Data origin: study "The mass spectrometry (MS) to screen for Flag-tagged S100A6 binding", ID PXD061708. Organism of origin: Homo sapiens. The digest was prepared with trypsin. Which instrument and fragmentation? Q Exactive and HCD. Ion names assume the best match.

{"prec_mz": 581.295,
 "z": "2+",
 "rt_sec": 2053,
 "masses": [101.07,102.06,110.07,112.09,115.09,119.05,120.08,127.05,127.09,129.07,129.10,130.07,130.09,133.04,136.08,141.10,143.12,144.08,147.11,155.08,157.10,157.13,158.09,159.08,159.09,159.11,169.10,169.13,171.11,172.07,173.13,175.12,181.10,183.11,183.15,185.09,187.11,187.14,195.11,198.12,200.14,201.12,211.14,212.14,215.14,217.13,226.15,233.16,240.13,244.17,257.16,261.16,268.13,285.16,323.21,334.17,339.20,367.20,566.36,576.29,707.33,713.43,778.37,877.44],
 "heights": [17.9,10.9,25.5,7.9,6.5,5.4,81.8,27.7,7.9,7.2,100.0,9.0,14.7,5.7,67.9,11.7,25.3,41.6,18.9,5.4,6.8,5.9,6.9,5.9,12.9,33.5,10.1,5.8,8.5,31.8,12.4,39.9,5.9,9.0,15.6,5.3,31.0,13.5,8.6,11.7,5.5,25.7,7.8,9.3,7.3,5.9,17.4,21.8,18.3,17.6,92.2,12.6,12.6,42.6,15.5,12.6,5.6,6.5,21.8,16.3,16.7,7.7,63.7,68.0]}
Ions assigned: 175.12 y(1); 576.29 y(5); 707.33 y(6); 778.37 y(7); 877.44 y(8); 172.07 b(1); 285.16 b(2); 158.09 y(1)-NH3; 268.13 b(2)-NH3; 367.20 b(3)-NH3; 144.08 a(1); 257.16 a(2); 112.09 imm. R-NH3; 133.04 imm. C(cam)
Candidate: [Carbamidomethyl]-NLVAMGC[Carbamidomethyl]LAR, likely